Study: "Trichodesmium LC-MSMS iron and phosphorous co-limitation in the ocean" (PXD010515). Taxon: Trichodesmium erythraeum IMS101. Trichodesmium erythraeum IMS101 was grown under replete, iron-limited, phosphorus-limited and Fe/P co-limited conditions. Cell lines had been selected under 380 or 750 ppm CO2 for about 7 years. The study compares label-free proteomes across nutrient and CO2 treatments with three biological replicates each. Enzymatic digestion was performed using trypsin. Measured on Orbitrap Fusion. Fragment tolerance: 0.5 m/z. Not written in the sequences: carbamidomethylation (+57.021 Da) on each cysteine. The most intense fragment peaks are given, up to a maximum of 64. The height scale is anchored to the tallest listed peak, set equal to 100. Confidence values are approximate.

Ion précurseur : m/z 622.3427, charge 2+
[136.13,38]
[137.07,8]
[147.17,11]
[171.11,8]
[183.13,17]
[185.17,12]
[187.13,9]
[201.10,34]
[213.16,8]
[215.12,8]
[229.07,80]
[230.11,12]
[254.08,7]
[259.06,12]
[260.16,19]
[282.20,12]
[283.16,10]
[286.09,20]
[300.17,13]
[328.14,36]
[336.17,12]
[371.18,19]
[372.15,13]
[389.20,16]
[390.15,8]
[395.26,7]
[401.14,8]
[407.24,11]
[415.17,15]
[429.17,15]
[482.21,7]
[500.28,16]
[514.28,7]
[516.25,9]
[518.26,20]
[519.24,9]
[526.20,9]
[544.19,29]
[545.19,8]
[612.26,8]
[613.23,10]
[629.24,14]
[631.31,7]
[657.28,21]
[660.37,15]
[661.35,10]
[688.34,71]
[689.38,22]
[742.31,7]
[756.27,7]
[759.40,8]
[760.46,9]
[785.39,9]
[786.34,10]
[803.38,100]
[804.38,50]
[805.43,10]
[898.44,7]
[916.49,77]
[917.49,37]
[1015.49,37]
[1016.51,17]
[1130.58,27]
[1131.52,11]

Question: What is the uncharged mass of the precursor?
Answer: The calculation (m/z − 1.00728) × 2 returns 1242.671 Da.

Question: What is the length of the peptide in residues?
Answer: Length: 11 residues.

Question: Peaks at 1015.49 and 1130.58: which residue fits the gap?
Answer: Observed difference: 115.09. Matching residue: aspartate (D). Residue mass: 115.03.

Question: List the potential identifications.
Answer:
1. LDVLDGLEEIK (0.99)

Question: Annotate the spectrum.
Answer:
* 147.17 = y1
* 201.10 = a2
* 229.07 = b2
* 260.16 = y2
* 300.17 = a3
* 328.14 = b3
* 371.18 = y3-H2O
* 389.20 = y3
* 500.28 = y4-H2O
* 518.26 = y4
* 519.24 = y4 isotope
* 631.31 = y5
* 688.34 = y6
* 689.38 = y6 isotope
* 785.39 = y7-H2O
* 786.34 = y7-NH3
* 803.38 = y7
* 804.38 = y7 isotope
* 898.44 = y8-H2O
* 916.49 = y8
* 917.49 = y8 isotope
* 1015.49 = y9
* 1016.51 = y9 isotope
* 1130.58 = y10
* 1131.52 = y10 isotope

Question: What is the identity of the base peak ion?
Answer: The peak at m/z 803.38 comes from y7, that is, the last 7 residues (DGLEEIK), charge 1+.

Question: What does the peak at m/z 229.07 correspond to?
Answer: m/z 229.07 corresponds to b2, i.e. the first 2 residues (LD), charge 1+.

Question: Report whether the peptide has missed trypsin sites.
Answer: No, none.

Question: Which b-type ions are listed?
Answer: b2 and b3.